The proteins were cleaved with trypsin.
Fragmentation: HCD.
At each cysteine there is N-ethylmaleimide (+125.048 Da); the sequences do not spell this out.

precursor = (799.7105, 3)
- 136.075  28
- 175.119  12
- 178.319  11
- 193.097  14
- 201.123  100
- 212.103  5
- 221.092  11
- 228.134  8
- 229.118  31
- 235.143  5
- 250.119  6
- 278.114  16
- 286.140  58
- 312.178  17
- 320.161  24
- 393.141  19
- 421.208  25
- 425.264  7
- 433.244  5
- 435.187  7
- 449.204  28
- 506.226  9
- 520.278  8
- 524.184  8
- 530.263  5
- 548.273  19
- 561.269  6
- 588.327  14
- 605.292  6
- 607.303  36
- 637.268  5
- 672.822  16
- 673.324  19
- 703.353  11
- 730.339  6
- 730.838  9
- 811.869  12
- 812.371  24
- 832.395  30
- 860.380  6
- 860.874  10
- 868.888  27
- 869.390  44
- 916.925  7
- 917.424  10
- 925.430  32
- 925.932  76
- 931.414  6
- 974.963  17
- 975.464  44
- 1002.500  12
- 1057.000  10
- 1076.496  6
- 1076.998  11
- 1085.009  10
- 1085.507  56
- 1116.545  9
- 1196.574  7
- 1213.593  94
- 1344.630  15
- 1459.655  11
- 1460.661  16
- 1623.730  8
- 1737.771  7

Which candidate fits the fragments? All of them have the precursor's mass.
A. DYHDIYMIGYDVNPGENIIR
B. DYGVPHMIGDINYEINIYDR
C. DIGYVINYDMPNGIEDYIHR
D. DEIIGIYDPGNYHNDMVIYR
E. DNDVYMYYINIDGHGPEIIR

C fits best. Matched b and y ions: 1 for A, 3 for B, 23 for C, 1 for D and 1 for E.

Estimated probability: 99%
Labelled peaks: y1 = 175.119; y2 = 312.178; y3 = 425.264; y4 = 588.327; y5 = 703.353; y6 = 832.395; y8 = 1002.500; y9 = 1116.545; y10 = 1213.593; y10 2+ = 607.303; y11 = 1344.630; y11 2+ = 672.822; y12 = 1459.655; y12 2+ = 730.339; y13 2+ = 811.869; y14 2+ = 868.888; y15 2+ = 925.430; y16 2+ = 974.963; y18 2+ = 1085.009; b2 = 229.118; b3 = 286.140; b4 = 449.204; b5 = 548.273; y10-NH3 = 1196.574; y14-NH3 2+ = 860.380; y15-NH3 2+ = 916.925; y18-NH3 2+ = 1076.496; b5-H2O = 530.263; a2 = 201.123; a4 = 421.208; a5 = 520.278; internal-GY-CO = 193.097; internal-PN = 212.103; internal-GY = 221.092; internal-IN = 228.134; internal-NY-CO = 250.119; internal-NY = 278.114; internal-GYV = 320.161; internal-NYD = 393.141; internal-IGYV = 433.244; internal-INYD = 506.226; internal-NYDM = 524.184; Imm-Y = 136.075; y11 2+ isotope = 673.324; y12 2+ isotope = 730.838; y14 2+ isotope = 869.390; y15-NH3 2+ isotope = 917.424; y18-NH3 2+ isotope = 1076.998; y12 isotope = 1460.661